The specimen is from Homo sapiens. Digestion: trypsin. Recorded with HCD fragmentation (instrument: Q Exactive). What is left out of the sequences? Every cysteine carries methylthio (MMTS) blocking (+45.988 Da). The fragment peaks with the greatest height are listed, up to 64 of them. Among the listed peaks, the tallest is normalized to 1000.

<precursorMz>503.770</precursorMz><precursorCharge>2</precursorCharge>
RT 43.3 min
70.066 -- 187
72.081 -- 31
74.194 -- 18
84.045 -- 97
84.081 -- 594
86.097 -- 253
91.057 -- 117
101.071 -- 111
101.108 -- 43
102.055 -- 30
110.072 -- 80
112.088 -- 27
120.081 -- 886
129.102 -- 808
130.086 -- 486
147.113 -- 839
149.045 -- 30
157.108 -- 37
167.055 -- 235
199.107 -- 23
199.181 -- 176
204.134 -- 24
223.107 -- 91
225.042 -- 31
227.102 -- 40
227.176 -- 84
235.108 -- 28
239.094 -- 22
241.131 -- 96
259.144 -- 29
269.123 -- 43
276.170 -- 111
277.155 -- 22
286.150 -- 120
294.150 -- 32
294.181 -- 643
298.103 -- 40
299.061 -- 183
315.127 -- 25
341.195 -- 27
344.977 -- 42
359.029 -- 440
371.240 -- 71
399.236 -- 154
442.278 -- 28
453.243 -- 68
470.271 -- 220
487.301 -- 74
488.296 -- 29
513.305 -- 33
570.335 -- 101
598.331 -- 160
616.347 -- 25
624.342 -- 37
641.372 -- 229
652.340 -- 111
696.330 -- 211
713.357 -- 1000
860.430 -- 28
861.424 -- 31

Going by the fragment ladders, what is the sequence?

For the precursor at m/z 503.770 in charge state 2+, the neutral mass is 1005.525 Da.

We read the b series from the N-terminus, starting from a proton (1.007):
b2 286.150: +285.143 = perhaps E + R, or V + W (order unknown)
b3 399.236: +113.086 = L/I
b4 470.271: +71.035 = A
b5 598.331: +128.060 = Q
b6 713.357: +115.026 = D
b7 860.430: +147.073 = F
Taking water and the last b ion from MH+ leaves 128.09 = K

From these steps alone: <gap 285.143>LAQDFK. L is written for L/I.

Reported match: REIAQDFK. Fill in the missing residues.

- RE: calculated 285.144, observed 285.143
Peptide mass: 1005.524 Da (calculated).

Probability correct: 0.99
Annotated peaks: 147.11 y1 | 294.18 y2 | 286.15 b2 | 399.24 b3 | 470.27 b4 | 598.33 b5 | 713.36 b6 | 860.43 b7 | 129.10 y1-H2O | 130.09 y1-NH3 | 276.17 y2-H2O | 277.16 y2-NH3 | 269.12 b2-NH3 | 453.24 b4-NH3 | 696.33 b6-NH3 | 371.24 a3 | 442.28 a4 | 570.34 a5 | 315.13 AQD internal | 84.05 immonium E-H2O | 84.08 immonium K-NH3 | 86.10 immonium L/I | 101.07 immonium Q | 101.11 immonium K | 102.06 immonium E | 112.09 immonium R-NH3 | 120.08 immonium F